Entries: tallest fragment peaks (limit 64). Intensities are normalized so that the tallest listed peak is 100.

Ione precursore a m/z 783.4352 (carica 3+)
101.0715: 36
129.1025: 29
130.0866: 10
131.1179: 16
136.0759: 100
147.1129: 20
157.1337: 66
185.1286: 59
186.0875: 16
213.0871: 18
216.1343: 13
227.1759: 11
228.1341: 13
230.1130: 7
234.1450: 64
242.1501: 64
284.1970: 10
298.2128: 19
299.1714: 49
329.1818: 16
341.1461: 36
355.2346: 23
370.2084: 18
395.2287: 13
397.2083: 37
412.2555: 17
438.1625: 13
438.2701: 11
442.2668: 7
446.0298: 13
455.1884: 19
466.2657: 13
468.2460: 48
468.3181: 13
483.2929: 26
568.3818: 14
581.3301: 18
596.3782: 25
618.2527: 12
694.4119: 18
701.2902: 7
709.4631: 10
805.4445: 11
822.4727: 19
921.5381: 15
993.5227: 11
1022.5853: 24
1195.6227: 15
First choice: AIIQGLLPDQNYTVQLIAYSK (secure, 99%)
PTMs: none | Formula: C108H174N26O32 | Monoisotopic mass: 2347.2787 Da | Taxon: Equus caballus | Precursor neutral mass: 2347.284 Da
Peak identities: imm Y = 136.08, a(2) = 157.13, y(2) = 234.15, internal-IQ = 242.15, b(2) = 185.13, internal-IQG = 299.17, y(4) = 468.25, y(3) = 397.21, imm Q = 101.07, internal-PDQ = 341.15, y(1)-18 = 129.10, b(5) = 483.29, b(6) = 596.38, y(9) = 1022.59, internal-IIQ = 355.23, y(1) = 147.11, y(7) = 822.47, internal-PDQN = 455.19, b(3) = 298.21, y(6) = 694.41, y(5) = 581.33, internal-PD = 213.09, internal-IIQG = 412.26, internal-QG = 186.09, internal-TVQ = 329.18, b(9) = 921.54, a(6) = 568.38, internal-VQ = 228.13, b(5)-17 = 466.27, y(2)-18 = 216.13, internal-PDQNY = 618.25, y(7)-17 = 805.44, internal-II = 227.18, b(7) = 709.46, internal-GLL = 284.20, y(1)-17 = 130.09, internal-TVQL = 442.27

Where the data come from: Sample organism: Equus caballus. Recorded for this sample: material: superficial digital flexor tendon fascicles; time: foetus (6-9 months gestation). Proteins were cut into peptides with trypsin. These spectra were measured on Q Exactive.